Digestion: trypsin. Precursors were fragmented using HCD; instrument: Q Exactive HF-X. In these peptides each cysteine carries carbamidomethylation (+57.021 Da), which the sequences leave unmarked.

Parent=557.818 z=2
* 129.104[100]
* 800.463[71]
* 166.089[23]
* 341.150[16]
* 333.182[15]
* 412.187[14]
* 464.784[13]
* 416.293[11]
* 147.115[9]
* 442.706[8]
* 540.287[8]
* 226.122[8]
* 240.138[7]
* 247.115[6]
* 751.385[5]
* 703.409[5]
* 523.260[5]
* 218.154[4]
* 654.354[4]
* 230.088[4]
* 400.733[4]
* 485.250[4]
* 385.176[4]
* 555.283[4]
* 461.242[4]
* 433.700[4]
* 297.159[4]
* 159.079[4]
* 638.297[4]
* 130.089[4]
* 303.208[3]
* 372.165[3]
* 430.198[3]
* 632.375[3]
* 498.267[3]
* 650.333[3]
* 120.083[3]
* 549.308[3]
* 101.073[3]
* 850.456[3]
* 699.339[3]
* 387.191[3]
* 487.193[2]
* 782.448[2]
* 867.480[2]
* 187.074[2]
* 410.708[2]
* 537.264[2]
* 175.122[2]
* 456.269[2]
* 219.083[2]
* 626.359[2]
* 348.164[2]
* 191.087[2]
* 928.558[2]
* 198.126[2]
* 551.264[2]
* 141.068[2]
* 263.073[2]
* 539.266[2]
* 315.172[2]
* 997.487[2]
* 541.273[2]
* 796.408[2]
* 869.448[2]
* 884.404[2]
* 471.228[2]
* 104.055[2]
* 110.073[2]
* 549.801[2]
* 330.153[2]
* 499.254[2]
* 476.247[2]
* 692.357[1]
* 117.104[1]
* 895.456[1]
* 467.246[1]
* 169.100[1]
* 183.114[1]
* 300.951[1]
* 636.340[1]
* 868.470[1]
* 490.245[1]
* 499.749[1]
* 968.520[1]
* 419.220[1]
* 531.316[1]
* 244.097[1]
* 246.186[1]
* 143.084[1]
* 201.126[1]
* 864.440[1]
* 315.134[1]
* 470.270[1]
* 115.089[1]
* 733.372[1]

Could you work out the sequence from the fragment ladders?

Converting the precursor at m/z 557.818 (2+) to neutral mass gives 1113.621 Da.

In the y series, reading runs from the C-terminus and begins at water plus a proton (19.018):
y1 147.115: +128.097 = K
y2 246.186: +99.071 = V
y3 303.208: +57.022 = G
y4 416.293: +113.085 = L/I
y5 531.316: +115.023 = D
y6 632.375: +101.059 = T
y7 703.409: +71.034 = A
y8 800.463: +97.054 = P
y9 928.558: +128.095 = K
Remaining mass between the last y ion and MH+: 186.07 = a gap, perhaps W, or A + D, or E + G

Here is the b series, read from the N-terminus and starting from a proton (1.007):
b 187.074: +186.067 = a gap, perhaps W, or A + D, or E + G
b 315.172: +128.098 = K
b 699.339: +384.167 = an unresolved gap
b 869.448: +170.109 = a gap, perhaps A + V, or G + L/I
b 968.520: +99.072 = V
Spacing between the final b ion and MH+ minus water: 128.10 = K

So far the sequence reads <186.067>KPATDLGVK, with masses in place of the unread parts. Mass does not tell L from I, so L stands for either.

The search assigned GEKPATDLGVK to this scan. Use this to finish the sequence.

186.067 Da is GE, whose residues add up to 186.064.
Peptide mass: 1113.603 Da (calculated).

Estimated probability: 0.99
Peaks accounted for:
mz,ion
129.104,y1-H2O
130.089,y1-NH3
147.115,y1
159.079,a2
187.074,b2
246.186,y2
297.159,b3-H2O
303.208,y3
315.172,b3
385.176,int. PATD
387.191,int. TDLG
400.733,y8(2+)
416.293,y4
456.269,y9-NH3(2+)
464.784,y9(2+)
476.247,b10-NH3(2+)
498.267,int. PATDL
531.316,y5
549.308,prec-NH3(2+)
555.283,int. PATDLG
632.375,y6
699.339,b7
703.409,y7
782.448,y8-H2O
800.463,y8
869.448,b9
928.558,y9
968.520,b10